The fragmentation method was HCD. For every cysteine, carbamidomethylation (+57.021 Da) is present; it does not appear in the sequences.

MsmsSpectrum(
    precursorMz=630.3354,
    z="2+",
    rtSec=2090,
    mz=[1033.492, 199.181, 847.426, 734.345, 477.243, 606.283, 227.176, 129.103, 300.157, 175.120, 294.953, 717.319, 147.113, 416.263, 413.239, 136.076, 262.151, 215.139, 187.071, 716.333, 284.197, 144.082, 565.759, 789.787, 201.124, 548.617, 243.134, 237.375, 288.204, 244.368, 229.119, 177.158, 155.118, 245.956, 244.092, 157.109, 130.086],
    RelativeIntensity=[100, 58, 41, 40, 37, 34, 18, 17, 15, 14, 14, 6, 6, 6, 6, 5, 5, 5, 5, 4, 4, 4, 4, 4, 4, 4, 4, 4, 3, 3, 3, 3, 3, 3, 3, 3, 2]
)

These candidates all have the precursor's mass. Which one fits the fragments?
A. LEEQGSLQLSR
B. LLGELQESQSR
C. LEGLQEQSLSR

B
b and y ions matched to peaks: 3 for A, 10 for B and 6 for C.

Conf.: 0.99
Matched peaks:
175.120  y1+
262.151  y2+
477.243  y4+
606.283  y5+
734.345  y6+
847.426  y7+
1033.492  y9+
227.176  b2+
284.197  b3+
413.239  b4+
157.109  y1-H2O+
716.333  y6-H2O+
717.319  y6-NH3+
199.181  a2+
187.071  int(GE)
215.139  int(EL-CO)
243.134  int(EL)
300.157  int(LGE)